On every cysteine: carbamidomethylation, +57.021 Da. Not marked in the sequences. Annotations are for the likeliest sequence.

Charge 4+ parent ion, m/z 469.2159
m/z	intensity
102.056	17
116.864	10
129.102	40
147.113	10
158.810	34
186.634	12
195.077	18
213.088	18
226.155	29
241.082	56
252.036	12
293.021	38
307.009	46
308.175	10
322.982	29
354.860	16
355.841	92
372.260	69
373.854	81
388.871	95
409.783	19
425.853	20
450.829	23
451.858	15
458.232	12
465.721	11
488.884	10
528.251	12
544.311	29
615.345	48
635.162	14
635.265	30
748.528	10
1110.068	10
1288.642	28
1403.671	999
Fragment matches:
147.113  y1 +K
372.260  y3 +PK
186.634  y3²⁺
544.311  y5 +GD
615.345  y6 +A
308.175  y6²⁺
458.232  y10²⁺
129.102  y1-H2O
241.082  b2-H2O
102.056  a1
Sequence: EEEEQKEGGDGAAGDPKK
Estimated probability: 90%
Chemical formula: C75H120N22O34; Precursor error: +0.4 ppm; Explained intensity: 15%; Bonds covered: 5 of 17; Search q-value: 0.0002; Source protein: 28 kDa heat- and acid-stable phosphoprotein (PDAP1, Q13442); Species: Homo sapiens; Neutral mass: 1872.834 Da; Order not shown by the fragments: E1-G8, G9-A12, G14-D15, P16-K17

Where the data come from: The sample was obtained from Homo sapiens. Recorded for this sample: strain: HCT116; material: cells; treatment: DSP crosslinking; extract: immunoprecipitation, on-bead tryptic digest. The peptides result from digestion with trypsin. The peptides were measured on Q Exactive Plus. The peak lists were processed by MaxQuant, which moves fragments of known charge to their 1+ m/z.